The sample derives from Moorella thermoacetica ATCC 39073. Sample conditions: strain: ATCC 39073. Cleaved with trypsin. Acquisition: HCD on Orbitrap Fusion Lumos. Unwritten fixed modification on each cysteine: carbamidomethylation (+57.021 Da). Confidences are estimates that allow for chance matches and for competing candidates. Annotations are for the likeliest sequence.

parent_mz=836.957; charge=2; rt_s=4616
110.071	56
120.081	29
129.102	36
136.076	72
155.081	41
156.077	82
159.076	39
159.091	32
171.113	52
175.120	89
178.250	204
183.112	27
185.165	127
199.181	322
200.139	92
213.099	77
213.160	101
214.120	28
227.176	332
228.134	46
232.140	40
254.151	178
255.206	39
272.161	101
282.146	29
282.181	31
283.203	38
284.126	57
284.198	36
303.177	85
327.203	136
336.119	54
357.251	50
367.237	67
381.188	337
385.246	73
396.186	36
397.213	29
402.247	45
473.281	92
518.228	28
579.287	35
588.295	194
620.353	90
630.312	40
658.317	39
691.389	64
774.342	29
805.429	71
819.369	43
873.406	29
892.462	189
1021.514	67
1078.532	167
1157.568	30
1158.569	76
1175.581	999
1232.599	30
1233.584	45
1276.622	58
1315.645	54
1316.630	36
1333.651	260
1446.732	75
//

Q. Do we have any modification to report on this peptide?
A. No.

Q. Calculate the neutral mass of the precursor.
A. Result 1671.899 Da; calc: (m/z − 1.00728) × 2.

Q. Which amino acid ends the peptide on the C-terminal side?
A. Arginine (R)

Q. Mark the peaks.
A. {"1175.581": "y12+", "227.176": "b2+", "199.181": "a2+", "1333.651": "y14+", "588.295": "y12++", "892.462": "y9+", "254.151": "int(IGT-H2O)", "1078.532": "y11+", "272.161": "int(IGT)", "473.281": "y5+", "620.353": "y6+", "175.120": "y1+", "303.177": "y3+", "1446.732": "y15+", "385.246": "int(LIGT)", "805.429": "y8+", "1021.514": "y10+", "691.389": "y7+", "1276.622": "y13+", "284.126": "int(PGE)", "1315.645": "y14-H2O+", "171.113": "int(IG)", "228.134": "int(VAG)", "402.247": "y4+", "155.081": "int(PG)", "232.140": "y2+", "630.312": "y13-NH3++", "658.317": "y14-H2O++", "159.076": "int(GT)", "284.198": "int(LIG)", "1316.630": "y14-NH3+", "579.287": "y12-H2O++", "1157.568": "y12-H2O+", "120.081": "immonium F"}

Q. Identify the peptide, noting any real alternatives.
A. LLIGTPGESNAFAVAGR
Chance of being right: 99%

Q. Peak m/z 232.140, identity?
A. That peak, m/z 232.140, is y2+: the last 2 residues (GR), charge 1+.